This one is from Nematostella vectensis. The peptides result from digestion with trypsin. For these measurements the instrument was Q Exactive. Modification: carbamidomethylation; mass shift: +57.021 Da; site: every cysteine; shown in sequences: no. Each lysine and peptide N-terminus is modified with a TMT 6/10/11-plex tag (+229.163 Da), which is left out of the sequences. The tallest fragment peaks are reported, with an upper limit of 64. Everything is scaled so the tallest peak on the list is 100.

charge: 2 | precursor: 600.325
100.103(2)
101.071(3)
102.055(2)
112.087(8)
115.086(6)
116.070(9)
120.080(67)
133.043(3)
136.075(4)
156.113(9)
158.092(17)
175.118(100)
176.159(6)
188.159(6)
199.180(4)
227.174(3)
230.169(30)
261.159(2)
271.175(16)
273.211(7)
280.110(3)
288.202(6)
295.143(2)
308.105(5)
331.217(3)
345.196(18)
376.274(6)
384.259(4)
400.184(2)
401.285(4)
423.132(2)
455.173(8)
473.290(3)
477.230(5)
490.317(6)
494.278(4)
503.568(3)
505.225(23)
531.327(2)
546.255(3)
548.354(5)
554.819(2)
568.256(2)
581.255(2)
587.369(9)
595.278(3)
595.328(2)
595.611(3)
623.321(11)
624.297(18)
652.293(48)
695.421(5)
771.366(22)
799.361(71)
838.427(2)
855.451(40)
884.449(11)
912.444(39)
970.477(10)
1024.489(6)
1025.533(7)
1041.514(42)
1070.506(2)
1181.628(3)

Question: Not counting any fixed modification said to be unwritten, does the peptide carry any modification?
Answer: Modifications to report: none.

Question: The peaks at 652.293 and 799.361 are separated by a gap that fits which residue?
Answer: The separation is 147.068, consistent with phenylalanine (F) at residue mass 147.068.

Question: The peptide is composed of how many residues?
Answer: The peptide is 7 residues long.

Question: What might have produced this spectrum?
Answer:
- DCFFLLR [confident]

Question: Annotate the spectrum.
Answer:
y1 175.118
y2 288.202
y3 401.285
y4 548.354
y5 695.421
y6 855.451
b1 345.196
b2 505.225
b3 652.293
b4 799.361
b5 912.444
b6 1025.533
y1-17 158.092
y2-17 271.175
y3-17 384.259
y4-17 531.327
y6-17 838.427
a2 477.230
a3 624.297
a4 771.366
a5 884.449
int(LL-28) 199.180
int(LL) 227.174
int(FL) 261.159
int(CF-28) 280.110
int(FF) 295.143
int(CF) 308.105
int(CFF) 455.173
int(CFFL) 568.256
imm R-17 112.087
imm F 120.080
imm C(cam) 133.043
cleaved tag 230.169

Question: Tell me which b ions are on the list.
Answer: b1, b2, b3, b4, b5 and b6.

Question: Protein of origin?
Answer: Dolichyl-diphosphooligosaccharide--protein glycosyltransferase subunit 2 (NEMVEDRAFT_v1g245416, A7SI16), residues 250 to 256.

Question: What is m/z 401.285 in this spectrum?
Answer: The identity of the m/z 401.285 peak is y3: the last 3 residues (LLR), charge 1+.